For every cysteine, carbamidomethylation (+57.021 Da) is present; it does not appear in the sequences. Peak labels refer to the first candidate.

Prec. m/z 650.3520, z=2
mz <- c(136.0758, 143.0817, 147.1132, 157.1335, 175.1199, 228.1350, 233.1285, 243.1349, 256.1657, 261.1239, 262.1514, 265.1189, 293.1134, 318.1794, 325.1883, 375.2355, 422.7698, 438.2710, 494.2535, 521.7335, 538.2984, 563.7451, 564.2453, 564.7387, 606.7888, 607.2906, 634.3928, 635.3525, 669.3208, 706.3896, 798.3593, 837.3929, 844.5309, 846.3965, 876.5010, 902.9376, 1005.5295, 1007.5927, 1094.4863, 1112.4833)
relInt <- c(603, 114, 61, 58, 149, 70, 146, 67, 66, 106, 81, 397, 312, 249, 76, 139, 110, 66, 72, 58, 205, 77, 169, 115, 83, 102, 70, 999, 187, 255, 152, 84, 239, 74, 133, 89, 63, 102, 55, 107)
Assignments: immonium Y = 136.0758, y1 = 147.1132, a2 = 265.1189, b2 = 293.1134, int PIN = 325.1883, y7^2+ = 422.7698, int PINI = 438.2710, y5 = 634.3928, y7 = 844.5309, y8 = 1007.5927
Peptide candidates:
#1 YEYPINILFK (highly likely, 90%)
Chemical formula: C65H94N12O16
Mass error: -1.3 ppm
Share of listed intensity explained: 32%
Cleavages seen: 4 of 9
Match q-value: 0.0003
Measured neutral mass: 1298.689 Da
Order taken from the database: Y1-E2, P4-I5, N6-F9

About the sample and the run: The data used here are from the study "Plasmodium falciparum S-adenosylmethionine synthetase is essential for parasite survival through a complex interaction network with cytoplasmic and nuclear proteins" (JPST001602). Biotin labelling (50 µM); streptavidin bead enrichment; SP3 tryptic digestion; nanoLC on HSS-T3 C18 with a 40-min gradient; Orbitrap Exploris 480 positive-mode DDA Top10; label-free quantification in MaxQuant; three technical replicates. Conditions of this sample: organism: Plasmodium falciparum; strain: NF54; extract: streptavidin pull-down of biotinylated proteins; method: nanoLC-MS/MS Orbitrap Exploris 480 DDA positive mode. Proteolysis: trypsin. These are HCD spectra.